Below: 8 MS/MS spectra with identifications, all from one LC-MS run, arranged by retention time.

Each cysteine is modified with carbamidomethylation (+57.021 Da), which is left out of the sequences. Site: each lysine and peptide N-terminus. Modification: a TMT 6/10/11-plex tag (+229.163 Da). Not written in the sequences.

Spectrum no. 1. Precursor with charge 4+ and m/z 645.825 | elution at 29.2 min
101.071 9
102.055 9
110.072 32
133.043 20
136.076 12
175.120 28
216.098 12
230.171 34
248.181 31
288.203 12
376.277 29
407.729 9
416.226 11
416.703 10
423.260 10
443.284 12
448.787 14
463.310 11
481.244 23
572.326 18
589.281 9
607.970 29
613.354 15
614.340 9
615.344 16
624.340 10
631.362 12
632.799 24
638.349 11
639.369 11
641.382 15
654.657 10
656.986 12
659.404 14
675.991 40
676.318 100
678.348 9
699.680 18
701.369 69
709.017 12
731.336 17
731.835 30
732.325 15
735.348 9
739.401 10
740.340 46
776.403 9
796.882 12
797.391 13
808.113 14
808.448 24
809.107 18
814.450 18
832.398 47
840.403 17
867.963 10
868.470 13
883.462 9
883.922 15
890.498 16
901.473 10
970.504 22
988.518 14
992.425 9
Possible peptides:
1. NVEELSSLQSSTDTSSNRPGSR [98%]
Bonds covered: 13 of 21
Fragment matches:
101.071 9 imm Q
102.055 9 imm E
110.072 32 ?
133.043 20 ?
136.076 12 ?
175.120 28 y1
216.098 12 internal QS
230.171 34 cleaved tag
248.181 31 ?
288.203 12 ?
376.277 29 ?
407.729 9 ?
416.226 11 y4
416.703 10 ?
423.260 10 ?
443.284 12 b2
448.787 14 ?
463.310 11 ?
481.244 23 y9++
572.326 18 b3
589.281 9 y11++
607.970 29 ?
613.354 15 ?
614.340 9 ?
615.344 16 ?
624.340 10 ?
631.362 12 ?
632.799 24 y12++
638.349 11 ?
639.369 11 ?
641.382 15 ?
654.657 10 ?
656.986 12 ?
659.404 14 ?
675.991 40 ?
676.318 100 y13++
678.348 9 ?
699.680 18 ?
701.369 69 b4
709.017 12 ?
731.336 17 y14-H2O++
731.835 30 y14-NH3++
732.325 15 ?
735.348 9 ?
739.401 10 ?
740.340 46 y14++
776.403 9 ?
796.882 12 y15++
797.391 13 ?
808.113 14 ?
808.448 24 ?
809.107 18 ?
814.450 18 b5
832.398 47 ?
840.403 17 y16++
867.963 10 ?
868.470 13 ?
883.462 9 ?
883.922 15 y17++
890.498 16 ?
901.473 10 b6
970.504 22 b7-H2O
988.518 14 b7
992.425 9 ?

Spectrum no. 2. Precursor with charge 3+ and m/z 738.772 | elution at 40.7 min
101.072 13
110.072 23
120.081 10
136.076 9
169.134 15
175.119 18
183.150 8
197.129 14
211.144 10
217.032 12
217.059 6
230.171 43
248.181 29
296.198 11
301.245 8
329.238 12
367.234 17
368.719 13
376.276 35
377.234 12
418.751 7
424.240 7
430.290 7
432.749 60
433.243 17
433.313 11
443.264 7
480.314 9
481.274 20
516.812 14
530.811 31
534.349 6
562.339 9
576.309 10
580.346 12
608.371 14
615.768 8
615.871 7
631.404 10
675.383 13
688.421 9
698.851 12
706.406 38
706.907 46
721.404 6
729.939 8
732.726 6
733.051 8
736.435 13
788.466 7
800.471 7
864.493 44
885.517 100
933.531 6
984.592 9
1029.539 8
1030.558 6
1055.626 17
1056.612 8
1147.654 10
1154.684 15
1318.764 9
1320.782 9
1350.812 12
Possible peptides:
1. HIQQQPVVAVPLVTSVNR [99%]
Bonds covered: 14 of 17
Fragment matches:
101.072 13 imm Q
110.072 23 imm H
120.081 10 ?
136.076 9 ?
169.134 15 internal PV-CO
175.119 18 y1
183.150 8 internal PL-CO
197.129 14 internal PV
211.144 10 internal PL
217.032 12 ?
217.059 6 ?
230.171 43 cleaved tag
248.181 29 ?
296.198 11 internal PVV
301.245 8 ?
329.238 12 ?
367.234 17 b1
368.719 13 b4++
376.276 35 ?
377.234 12 ?
418.751 7 ?
424.240 7 b5-NH3++
430.290 7 ?
432.749 60 b5++
433.243 17 ?
433.313 11 ?
443.264 7 y8++
480.314 9 b2
481.274 20 b6++
516.812 14 ?
530.811 31 b7++
534.349 6 ?
562.339 9 ?
576.309 10 y5
580.346 12 b8++
608.371 14 b3
615.768 8 ?
615.871 7 b9++
631.404 10 ?
675.383 13 y6
688.421 9 ?
698.851 12 ?
706.406 38 ?
706.907 46 ?
721.404 6 ?
729.939 8 ?
732.726 6 ?
733.051 8 ?
736.435 13 b4
788.466 7 y7
800.471 7 ?
864.493 44 b5
885.517 100 y8
933.531 6 ?
984.592 9 y9
1029.539 8 ?
1030.558 6 ?
1055.626 17 y10
1056.612 8 ?
1147.654 10 ?
1154.684 15 y11
1318.764 9 ?
1320.782 9 ?
1350.812 12 y13

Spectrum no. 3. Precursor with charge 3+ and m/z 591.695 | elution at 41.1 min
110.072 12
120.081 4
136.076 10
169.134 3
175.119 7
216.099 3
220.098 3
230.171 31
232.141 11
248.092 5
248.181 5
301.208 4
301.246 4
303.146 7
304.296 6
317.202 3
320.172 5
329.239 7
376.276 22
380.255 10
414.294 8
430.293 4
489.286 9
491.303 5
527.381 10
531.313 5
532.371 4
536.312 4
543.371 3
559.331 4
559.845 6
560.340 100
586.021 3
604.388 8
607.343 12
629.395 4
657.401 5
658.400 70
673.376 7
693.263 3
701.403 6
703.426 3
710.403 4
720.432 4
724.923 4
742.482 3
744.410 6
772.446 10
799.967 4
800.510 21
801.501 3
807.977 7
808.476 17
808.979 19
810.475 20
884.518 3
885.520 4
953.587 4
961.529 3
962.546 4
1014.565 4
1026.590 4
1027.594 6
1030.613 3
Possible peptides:
1. SLENVLEINKR [90%]
Bonds covered: 9 of 10
Fragment matches:
110.072 12 ?
120.081 4 ?
136.076 10 ?
169.134 3 ?
175.119 7 y1
216.099 3 ?
220.098 3 ?
230.171 31 cleaved tag
232.141 11 ?
248.092 5 ?
248.181 5 ?
301.208 4 ?
301.246 4 ?
303.146 7 ?
304.296 6 ?
317.202 3 b1
320.172 5 ?
329.239 7 ?
376.276 22 ?
380.255 10 y4++
414.294 8 ?
430.293 4 b2
489.286 9 ?
491.303 5 ?
527.381 10 ?
531.313 5 ?
532.371 4 y2
536.312 4 ?
543.371 3 ?
559.331 4 b3
559.845 6 ?
560.340 100 ?
586.021 3 p-NH3+++
604.388 8 ?
607.343 12 ?
629.395 4 y3-NH3
657.401 5 ?
658.400 70 ?
673.376 7 b4
693.263 3 ?
701.403 6 ?
703.426 3 ?
710.403 4 ?
720.432 4 y10-NH3++
724.923 4 ?
742.482 3 y4-NH3
744.410 6 ?
772.446 10 b5
799.967 4 b10++
800.510 21 ?
801.501 3 ?
807.977 7 ?
808.476 17 ?
808.979 19 ?
810.475 20 ?
884.518 3 ?
885.520 4 b6
953.587 4 ?
961.529 3 ?
962.546 4 ?
1014.565 4 b7
1026.590 4 ?
1027.594 6 ?
1030.613 3 ?

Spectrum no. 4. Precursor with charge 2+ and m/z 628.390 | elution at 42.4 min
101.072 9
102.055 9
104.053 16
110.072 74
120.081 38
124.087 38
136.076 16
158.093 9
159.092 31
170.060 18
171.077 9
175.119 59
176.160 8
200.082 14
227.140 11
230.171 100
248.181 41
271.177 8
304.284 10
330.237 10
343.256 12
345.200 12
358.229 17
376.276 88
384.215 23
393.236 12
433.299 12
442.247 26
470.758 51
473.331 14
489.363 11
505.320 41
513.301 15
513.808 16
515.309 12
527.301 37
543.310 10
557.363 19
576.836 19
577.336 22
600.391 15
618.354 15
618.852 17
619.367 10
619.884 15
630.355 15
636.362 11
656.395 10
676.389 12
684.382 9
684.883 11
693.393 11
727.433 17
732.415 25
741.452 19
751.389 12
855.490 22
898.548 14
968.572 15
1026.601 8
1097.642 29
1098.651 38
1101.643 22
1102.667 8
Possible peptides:
1. QANLAQLLR [99%]
Bonds covered: 7 of 8
Fragment matches:
101.072 9 imm Q
102.055 9 ?
104.053 16 ?
110.072 74 ?
120.081 38 ?
124.087 38 ?
136.076 16 ?
158.093 9 y1-NH3
159.092 31 ?
170.060 18 ?
171.077 9 ?
175.119 59 y1
176.160 8 ?
200.082 14 ?
227.140 11 ?
230.171 100 cleaved tag
248.181 41 ?
271.177 8 y2-NH3
304.284 10 ?
330.237 10 a1
343.256 12 ?
345.200 12 ?
358.229 17 b1
376.276 88 ?
384.215 23 ?
393.236 12 ?
433.299 12 ?
442.247 26 ?
470.758 51 ?
473.331 14 ?
489.363 11 ?
505.320 41 ?
513.301 15 ?
513.808 16 ?
515.309 12 a3
527.301 37 ?
543.310 10 b3
557.363 19 ?
576.836 19 ?
577.336 22 ?
600.391 15 y5
618.354 15 ?
618.852 17 ?
619.367 10 ?
619.884 15 ?
630.355 15 ?
636.362 11 ?
656.395 10 b4
676.389 12 ?
684.382 9 ?
684.883 11 ?
693.393 11 ?
727.433 17 b5
732.415 25 ?
741.452 19 ?
751.389 12 ?
855.490 22 b6
898.548 14 y8
968.572 15 b7
1026.601 8 ?
1097.642 29 ?
1098.651 38 ?
1101.643 22 ?
1102.667 8 ?

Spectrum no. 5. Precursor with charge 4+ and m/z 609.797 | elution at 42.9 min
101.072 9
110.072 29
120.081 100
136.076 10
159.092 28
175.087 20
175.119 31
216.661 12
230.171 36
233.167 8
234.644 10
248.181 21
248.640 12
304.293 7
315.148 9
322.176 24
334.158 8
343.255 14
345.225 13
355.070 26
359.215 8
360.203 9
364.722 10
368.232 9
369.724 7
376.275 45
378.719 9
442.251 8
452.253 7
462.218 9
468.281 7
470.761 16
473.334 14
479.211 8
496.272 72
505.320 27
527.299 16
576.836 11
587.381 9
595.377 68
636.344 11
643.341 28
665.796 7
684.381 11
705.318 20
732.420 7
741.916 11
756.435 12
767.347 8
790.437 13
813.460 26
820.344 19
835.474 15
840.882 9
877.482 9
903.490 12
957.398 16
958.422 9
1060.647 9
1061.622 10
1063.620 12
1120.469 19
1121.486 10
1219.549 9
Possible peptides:
1. EHFIFWQVYHDSEEGQR [99%]
Bonds covered: 12 of 16
Fragment matches:
101.072 9 imm Q
110.072 29 imm H
120.081 100 imm F
136.076 10 imm Y
159.092 28 imm W
175.087 20 ?
175.119 31 y1
216.661 12 ?
230.171 36 cleaved tag
233.167 8 ?
234.644 10 ?
248.181 21 ?
248.640 12 b2++
304.293 7 ?
315.148 9 internal WQ
322.176 24 b3++
334.158 8 internal FW
343.255 14 ?
345.225 13 ?
355.070 26 ?
359.215 8 b1
360.203 9 y3
364.722 10 ?
368.232 9 ?
369.724 7 ?
376.275 45 ?
378.719 9 b4++
442.251 8 ?
452.253 7 b5++
462.218 9 internal FWQ
468.281 7 a2
470.761 16 ?
473.334 14 ?
479.211 8 y8++
496.272 72 b2
505.320 27 ?
527.299 16 ?
576.836 11 ?
587.381 9 ?
595.377 68 ?
636.344 11 ?
643.341 28 b3
665.796 7 y11-NH3++
684.381 11 ?
705.318 20 y6
732.420 7 ?
741.916 11 ?
756.435 12 b4
767.347 8 y12++
790.437 13 ?
813.460 26 ?
820.344 19 y7
835.474 15 ?
840.882 9 y13++
877.482 9 ?
903.490 12 b5
957.398 16 y8
958.422 9 ?
1060.647 9 ?
1061.622 10 ?
1063.620 12 ?
1120.469 19 y9
1121.486 10 ?
1219.549 9 y10

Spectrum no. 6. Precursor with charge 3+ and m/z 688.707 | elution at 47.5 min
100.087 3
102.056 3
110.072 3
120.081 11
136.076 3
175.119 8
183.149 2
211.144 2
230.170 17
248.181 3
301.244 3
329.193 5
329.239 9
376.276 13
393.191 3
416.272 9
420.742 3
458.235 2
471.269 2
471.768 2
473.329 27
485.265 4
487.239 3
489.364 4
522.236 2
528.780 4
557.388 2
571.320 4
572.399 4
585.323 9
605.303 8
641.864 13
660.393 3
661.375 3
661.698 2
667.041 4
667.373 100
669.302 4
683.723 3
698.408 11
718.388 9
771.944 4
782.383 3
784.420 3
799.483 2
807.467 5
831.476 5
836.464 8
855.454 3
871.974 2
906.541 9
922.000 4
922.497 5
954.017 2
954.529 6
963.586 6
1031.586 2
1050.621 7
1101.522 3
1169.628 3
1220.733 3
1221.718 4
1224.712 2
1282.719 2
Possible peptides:
1. DRPIEESLLLFEAM[Oxidation]R [99%]
Bonds covered: 10 of 14
Fragment matches:
100.087 3 ?
102.056 3 imm E
110.072 3 ?
120.081 11 imm F
136.076 3 ?
175.119 8 y1
183.149 2 ?
211.144 2 ?
230.170 17 cleaved tag
248.181 3 ?
301.244 3 ?
329.193 5 y3-CH4SO
329.239 9 ?
376.276 13 ?
393.191 3 y3
416.272 9 ?
420.742 3 b5++
458.235 2 y4-CH4SO
471.269 2 ?
471.768 2 ?
473.329 27 ?
485.265 4 b6++
487.239 3 ?
489.364 4 ?
522.236 2 y4
528.780 4 b7++
557.388 2 ?
571.320 4 ?
572.399 4 ?
585.323 9 b8++
605.303 8 y5-CH4SO
641.864 13 b9++
660.393 3 ?
661.375 3 ?
661.698 2 ?
667.041 4 ?
667.373 100 p-CH4SO+++
669.302 4 y5
683.723 3 ?
698.408 11 b10++
718.388 9 y6-CH4SO
771.944 4 b11++
782.383 3 y6
784.420 3 ?
799.483 2 ?
807.467 5 ?
831.476 5 y7-CH4SO
836.464 8 b12++
855.454 3 ?
871.974 2 b13++
906.541 9 ?
922.000 4 ?
922.497 5 ?
954.017 2 ?
954.529 6 ?
963.586 6 ?
1031.586 2 y9-CH4SO
1050.621 7 ?
1101.522 3 ?
1169.628 3 b8
1220.733 3 ?
1221.718 4 ?
1224.712 2 ?
1282.719 2 b9

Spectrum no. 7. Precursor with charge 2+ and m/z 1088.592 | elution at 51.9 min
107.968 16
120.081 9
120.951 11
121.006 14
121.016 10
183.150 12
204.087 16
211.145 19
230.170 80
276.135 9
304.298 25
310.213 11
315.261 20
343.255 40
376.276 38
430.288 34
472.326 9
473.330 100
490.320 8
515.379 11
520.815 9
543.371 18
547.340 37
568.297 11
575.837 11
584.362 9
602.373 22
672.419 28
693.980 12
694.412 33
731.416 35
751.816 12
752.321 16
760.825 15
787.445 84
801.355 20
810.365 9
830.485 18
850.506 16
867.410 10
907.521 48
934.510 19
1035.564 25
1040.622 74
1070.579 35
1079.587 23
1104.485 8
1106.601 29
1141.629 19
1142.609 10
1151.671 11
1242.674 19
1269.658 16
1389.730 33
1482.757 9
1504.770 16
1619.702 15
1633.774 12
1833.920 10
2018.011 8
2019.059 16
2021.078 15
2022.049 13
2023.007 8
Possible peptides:
1. LSIEDFTAYGGVFGNK [99%]
Bonds covered: 14 of 15
Fragment matches:
107.968 16 ?
120.081 9 imm F
120.951 11 ?
121.006 14 ?
121.016 10 ?
183.150 12 ?
204.087 16 ?
211.145 19 ?
230.170 80 cleaved tag
276.135 9 ?
304.298 25 ?
310.213 11 ?
315.261 20 a1
343.255 40 b1
376.276 38 y1
430.288 34 b2
472.326 9 ?
473.330 100 ?
490.320 8 y2
515.379 11 a3
520.815 9 ?
543.371 18 b3
547.340 37 y3
568.297 11 ?
575.837 11 ?
584.362 9 ?
602.373 22 ?
672.419 28 b4
693.980 12 ?
694.412 33 y4
731.416 35 ?
751.816 12 ?
752.321 16 ?
760.825 15 ?
787.445 84 b5
801.355 20 ?
810.365 9 ?
830.485 18 ?
850.506 16 y6
867.410 10 ?
907.521 48 y7
934.510 19 b6
1035.564 25 b7
1040.622 74 ?
1070.579 35 y8
1079.587 23 p-H2O++
1104.485 8 ?
1106.601 29 b8
1141.629 19 y9
1142.609 10 ?
1151.671 11 ?
1242.674 19 y10
1269.658 16 b9
1389.730 33 y11
1482.757 9 b12
1504.770 16 y12
1619.702 15 ?
1633.774 12 ?
1833.920 10 y15
2018.011 8 ?
2019.059 16 ?
2021.078 15 ?
2022.049 13 ?
2023.007 8 ?

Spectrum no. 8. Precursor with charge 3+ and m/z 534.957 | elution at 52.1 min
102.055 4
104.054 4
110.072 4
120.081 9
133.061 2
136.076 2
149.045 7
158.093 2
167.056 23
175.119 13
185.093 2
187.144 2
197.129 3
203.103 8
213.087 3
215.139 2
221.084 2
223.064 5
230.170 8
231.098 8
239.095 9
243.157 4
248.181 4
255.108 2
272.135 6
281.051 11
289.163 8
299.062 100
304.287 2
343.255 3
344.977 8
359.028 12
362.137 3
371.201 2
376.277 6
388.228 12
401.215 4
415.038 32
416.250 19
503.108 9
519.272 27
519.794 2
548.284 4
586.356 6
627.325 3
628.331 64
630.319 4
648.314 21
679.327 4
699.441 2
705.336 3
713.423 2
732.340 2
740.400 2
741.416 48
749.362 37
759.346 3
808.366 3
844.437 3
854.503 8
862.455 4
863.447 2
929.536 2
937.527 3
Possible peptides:
1. WPDLLTEMVNR [99%]
Bonds covered: 9 of 10
Fragment matches:
102.055 4 imm E
104.054 4 imm M
110.072 4 ?
120.081 9 ?
133.061 2 ?
136.076 2 ?
149.045 7 ?
158.093 2 y1-NH3
167.056 23 ?
175.119 13 y1
185.093 2 internal PD-CO
187.144 2 internal LT-CO
197.129 3 internal LT-H2O
203.103 8 internal TE-CO
213.087 3 internal PD
215.139 2 internal LT
221.084 2 ?
223.064 5 ?
230.170 8 cleaved tag
231.098 8 internal TE
239.095 9 ?
243.157 4 ?
248.181 4 ?
255.108 2 ?
272.135 6 y2-NH3
281.051 11 ?
289.163 8 y2
299.062 100 ?
304.287 2 ?
343.255 3 ?
344.977 8 ?
359.028 12 ?
362.137 3 internal TEM
371.201 2 y3-NH3
376.277 6 ?
388.228 12 y3
401.215 4 ?
415.038 32 ?
416.250 19 b1
503.108 9 ?
519.272 27 y4
519.794 2 ?
548.284 4 ?
586.356 6 ?
627.325 3 ?
628.331 64 b3
630.319 4 ?
648.314 21 y5
679.327 4 ?
699.441 2 ?
705.336 3 ?
713.423 2 a4
732.340 2 y6-NH3
740.400 2 ?
741.416 48 b4
749.362 37 y6
759.346 3 ?
808.366 3 ?
844.437 3 y7-H2O
854.503 8 b5
862.455 4 y7
863.447 2 ?
929.536 2 ?
937.527 3 ?

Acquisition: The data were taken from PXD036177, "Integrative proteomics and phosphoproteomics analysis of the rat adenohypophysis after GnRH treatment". Species sampled: Rattus norvegicus. Conditions of this sample: material: adenohypophysis; multiplexed conditions: negative control and GnRH (gonadorelin) treated. Protease used: trypsin. Instrument: Q Exactive HF, HCD.